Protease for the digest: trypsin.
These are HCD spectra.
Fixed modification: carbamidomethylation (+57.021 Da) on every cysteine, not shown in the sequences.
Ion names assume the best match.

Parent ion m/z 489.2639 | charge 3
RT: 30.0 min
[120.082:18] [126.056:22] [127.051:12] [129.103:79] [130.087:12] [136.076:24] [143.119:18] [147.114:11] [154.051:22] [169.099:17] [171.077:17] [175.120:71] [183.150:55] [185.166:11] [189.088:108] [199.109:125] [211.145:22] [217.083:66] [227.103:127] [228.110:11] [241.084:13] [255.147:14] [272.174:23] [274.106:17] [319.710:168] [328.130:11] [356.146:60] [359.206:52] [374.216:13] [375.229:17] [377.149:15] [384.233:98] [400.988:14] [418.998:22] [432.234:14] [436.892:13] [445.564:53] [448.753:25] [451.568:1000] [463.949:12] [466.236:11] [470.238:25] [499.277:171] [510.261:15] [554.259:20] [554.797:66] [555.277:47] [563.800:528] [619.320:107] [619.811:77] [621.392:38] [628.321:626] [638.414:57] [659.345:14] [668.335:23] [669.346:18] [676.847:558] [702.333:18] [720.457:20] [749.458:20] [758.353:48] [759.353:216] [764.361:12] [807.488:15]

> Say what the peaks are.
* 175.120 = y1
* 272.174 = y2
* 638.414 = y5
* 319.710 = y5²⁺
* 384.233 = y6²⁺
* 448.753 = y7²⁺
* 499.277 = y8²⁺
* 563.800 = y9²⁺
* 628.321 = y10²⁺
* 676.847 = y11²⁺
* 451.568 = y11³⁺
* 211.145 = b2
* 255.147 = y2-NH3
* 621.392 = y5-NH3
* 375.229 = y6-H2O²⁺
* 554.797 = y9-H2O²⁺
* 619.320 = y10-H2O²⁺
* 619.811 = y10-NH3²⁺
* 668.335 = y11-NH3²⁺
* 183.150 = a2
* 199.109 = internal PE-CO
* 227.103 = internal PE
* 356.146 = internal PEE

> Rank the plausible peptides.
{"IPEETEEPIRPR": 0.99}